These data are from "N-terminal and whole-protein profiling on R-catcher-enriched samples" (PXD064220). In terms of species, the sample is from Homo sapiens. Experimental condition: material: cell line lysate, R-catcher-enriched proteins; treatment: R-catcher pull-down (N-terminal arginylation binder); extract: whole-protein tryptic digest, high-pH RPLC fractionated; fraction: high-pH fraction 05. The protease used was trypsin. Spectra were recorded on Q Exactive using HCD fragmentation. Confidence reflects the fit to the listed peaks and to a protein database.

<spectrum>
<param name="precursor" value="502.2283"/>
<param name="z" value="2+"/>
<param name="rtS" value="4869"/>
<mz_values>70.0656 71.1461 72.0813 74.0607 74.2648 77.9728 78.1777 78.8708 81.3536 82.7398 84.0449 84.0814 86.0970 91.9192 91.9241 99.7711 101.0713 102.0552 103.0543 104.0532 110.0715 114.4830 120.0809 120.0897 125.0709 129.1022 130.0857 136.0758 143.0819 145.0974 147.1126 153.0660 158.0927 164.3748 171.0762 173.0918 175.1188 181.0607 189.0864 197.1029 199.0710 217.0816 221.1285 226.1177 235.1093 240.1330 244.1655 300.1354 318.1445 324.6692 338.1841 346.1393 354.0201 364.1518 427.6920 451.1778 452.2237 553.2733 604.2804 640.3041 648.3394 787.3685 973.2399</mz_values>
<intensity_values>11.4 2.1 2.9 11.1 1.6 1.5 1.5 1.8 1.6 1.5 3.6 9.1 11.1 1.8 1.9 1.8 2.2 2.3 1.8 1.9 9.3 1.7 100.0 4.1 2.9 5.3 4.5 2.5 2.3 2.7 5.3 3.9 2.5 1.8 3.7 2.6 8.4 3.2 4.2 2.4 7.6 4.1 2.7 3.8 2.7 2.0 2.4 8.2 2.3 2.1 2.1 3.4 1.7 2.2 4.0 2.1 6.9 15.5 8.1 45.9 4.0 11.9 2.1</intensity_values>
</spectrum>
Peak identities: 74.0607 (immonium T) | 120.0809 (immonium F) | 136.0758 (immonium Y) | 158.0927 (y1-NH3) | 175.1188 (y1) | 189.0864 (a2) | 199.0710 (b2-H2O) | 217.0816 (b2) | 235.1093 (internal FS) | 338.1841 (y2) | 346.1393 (b3-H2O) | 364.1518 (b3) | 451.1778 (b4) | 452.2237 (y3) | 553.2733 (y4) | 640.3041 (y5) | 787.3685 (y6)
Possible sequences:
- (fo)-STFSTNYR, leaning
- S(fo)TFSTNYR, doubtful
- ST(fo)FSTNYR, doubtful
Same sequence; the site is what is uncertain.
Source protein: Keratin, type I cytoskeletal 18 (KRT18, P05783); Protein positions: 7-14; Neutral mass: 1002.442 Da